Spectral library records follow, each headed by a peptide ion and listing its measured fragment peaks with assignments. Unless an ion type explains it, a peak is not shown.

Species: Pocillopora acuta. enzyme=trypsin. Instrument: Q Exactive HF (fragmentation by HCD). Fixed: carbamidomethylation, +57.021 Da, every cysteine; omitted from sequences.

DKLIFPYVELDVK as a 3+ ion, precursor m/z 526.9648
120.081 100 Imm-F
129.102 44 y1-H2O
130.086 13 y1-NH3
136.076 39 Imm-Y
147.113 28 y1
201.123 58 int(VE-CO)
229.118 20 int(VE)
246.181 25 y2
261.159 9 int(IF)
361.207 9 y3
457.231 11 int(VELD)
470.302 15 b4
474.296 11 y4
603.335 22 y5
617.366 35 b5
702.405 31 y6
865.470 14 y7
877.482 8 b7
Est. probability: 98%

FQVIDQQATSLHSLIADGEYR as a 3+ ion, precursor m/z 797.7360
175.119 18 y1
201.123 14 int(SL)
216.098 15 int(DQ-CO)
244.093 31 int(DQ)
259.109 18 b2-NH3
276.134 100 b2
338.182 22 y2
375.203 31 b3
524.246 43 y4
639.270 23 y5
710.308 29 y6
806.374 19 y7-NH3
823.399 24 y7
886.439 22 y16-NH3++
936.485 17 y8
952.464 27 y17++
1009.005 25 y18++
1018.524 16 b19-H2O++
1023.514 34 y9
1058.536 23 y19++
1160.571 32 y10
1351.678 16 b12-NH3
1360.691 13 y12
Est. probability: 99%

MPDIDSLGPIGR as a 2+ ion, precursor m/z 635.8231
104.053 65 Imm-M
175.119 52 y1
326.171 22 int(PDI)
344.126 49 b3
441.197 27 int(PDID)
442.275 19 y4
499.299 72 y5
570.307 54 y11++
612.391 26 y6
699.417 57 y7
814.441 100 y8
927.530 43 y9
1042.553 66 y10
1139.612 38 y11
Est. probability: 90%